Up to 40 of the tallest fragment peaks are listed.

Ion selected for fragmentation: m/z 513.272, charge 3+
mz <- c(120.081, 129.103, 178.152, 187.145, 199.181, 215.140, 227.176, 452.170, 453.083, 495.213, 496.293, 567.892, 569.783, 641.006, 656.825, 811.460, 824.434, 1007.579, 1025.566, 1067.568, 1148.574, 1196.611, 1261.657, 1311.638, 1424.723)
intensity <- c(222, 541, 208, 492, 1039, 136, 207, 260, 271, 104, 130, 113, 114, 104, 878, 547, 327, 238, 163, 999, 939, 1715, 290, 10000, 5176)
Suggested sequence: LLDESRPLFERY (fairly confident, 90%)
Elemental formula: C70H108N18O21; Monoisotopic mass: 1536.7936 Da; Intensity explained: 78%; Cleavages seen: 5 of 11; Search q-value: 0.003; Source protein: Deoxyhypusine hydroxylase (DOHH, Q9BU89); Position in protein: 165-176; Organism: Homo sapiens
What each peak is:
  120.08 immonium F
  199.18 a2
  227.18 b2
  824.43 y6
  1067.57 y8
  1196.61 y9
  1311.64 y10
  1424.72 y11

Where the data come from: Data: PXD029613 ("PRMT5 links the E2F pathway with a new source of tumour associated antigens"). Organism: Homo sapiens. Recorded for this sample: strain: HCT116; material: colon cancer cells. No digest: the peptides were measured without adding a protease. Instrument for these spectra: Orbitrap Fusion Lumos.